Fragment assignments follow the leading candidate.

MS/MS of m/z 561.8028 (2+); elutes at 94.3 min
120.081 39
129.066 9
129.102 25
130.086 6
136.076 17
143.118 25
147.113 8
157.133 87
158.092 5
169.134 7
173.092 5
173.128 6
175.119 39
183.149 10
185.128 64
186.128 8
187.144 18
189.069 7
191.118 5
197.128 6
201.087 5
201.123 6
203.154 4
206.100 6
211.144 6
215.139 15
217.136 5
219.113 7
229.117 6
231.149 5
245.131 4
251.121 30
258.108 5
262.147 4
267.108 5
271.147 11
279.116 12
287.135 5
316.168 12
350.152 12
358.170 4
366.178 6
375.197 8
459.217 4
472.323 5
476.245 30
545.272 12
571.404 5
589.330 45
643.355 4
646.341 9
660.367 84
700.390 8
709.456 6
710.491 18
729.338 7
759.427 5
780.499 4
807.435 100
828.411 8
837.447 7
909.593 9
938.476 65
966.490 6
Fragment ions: y1 (175.119); y3 (375.197); y4 (476.245); y5 (589.330); y6 (660.367); y7 (807.435); y8 (938.476); b2 (185.128); b3 (316.168); y1-NH3 (158.092); y2-NH3 (287.135); y3-NH3 (358.170); y4-NH3 (459.217); a2 (157.133); int TA (173.092); int LT-CO (187.144); int FA-CO (191.118); int LT-H2O (197.128); int AE (201.087); int LT (215.139); int LM-CO (217.136); int FA (219.113); int LM (245.131); int MF-CO (251.121); int MF (279.116); int MFA (350.152); F immonium (120.081)
Sequences that fit: {"ALMFALTAER": "almost certain"}
Modified residues: none
Calculated monoisotopic mass: 1121.5903 Da
Intensity explained: 70%
Cleavages seen: 7 of 9
Protein: Uncharacterized protein (Rmet_4179, Q1LFN0)
Location: 17-26
Taxon: Cupriavidus metallidurans
Precursor neutral mass: 1121.591 Da
Stretches of unproven order: A1-L2, A8-E9

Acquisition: Organism: Cupriavidus metallidurans CH34. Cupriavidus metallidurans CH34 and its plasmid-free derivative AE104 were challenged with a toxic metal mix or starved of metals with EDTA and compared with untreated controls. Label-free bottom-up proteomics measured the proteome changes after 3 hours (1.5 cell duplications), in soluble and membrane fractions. The sample: medium: Tris-buffered mineral salt medium with sodium gluconate. The sample was digested using trypsin. The peptide ions were fragmented by HCD; the mass spectrometer was Orbitrap Exploris 480.